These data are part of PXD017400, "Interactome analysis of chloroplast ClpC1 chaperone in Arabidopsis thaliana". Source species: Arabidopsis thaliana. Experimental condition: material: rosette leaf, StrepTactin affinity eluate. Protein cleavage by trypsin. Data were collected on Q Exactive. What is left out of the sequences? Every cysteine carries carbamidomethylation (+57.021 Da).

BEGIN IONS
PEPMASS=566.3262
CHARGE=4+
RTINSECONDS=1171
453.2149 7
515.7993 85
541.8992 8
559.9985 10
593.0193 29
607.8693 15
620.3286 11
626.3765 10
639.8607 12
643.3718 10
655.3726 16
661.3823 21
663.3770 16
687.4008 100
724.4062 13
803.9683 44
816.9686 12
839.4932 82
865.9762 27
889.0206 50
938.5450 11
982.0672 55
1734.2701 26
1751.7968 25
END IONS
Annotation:
607.8693 y11++
803.9683 y14++
839.4932 y15++
559.9985 y15+++
889.0206 y16++
593.0193 y16+++
938.5450 y17++
982.0672 y18++
687.4008 y19+++
515.7993 y19++++
Suggested sequence: TTPSVVAYTKSKDRLVGQIAK 0.90
Molecular formula: C100H172N28O31
Theoretical neutral mass: 2261.2743 Da
Mass error: +0.6 ppm
Share of listed intensity explained: 69%
Backbone bonds with an ion: 7 of 20
Order not fixed by the main ion series: Y8-K10, S11-K21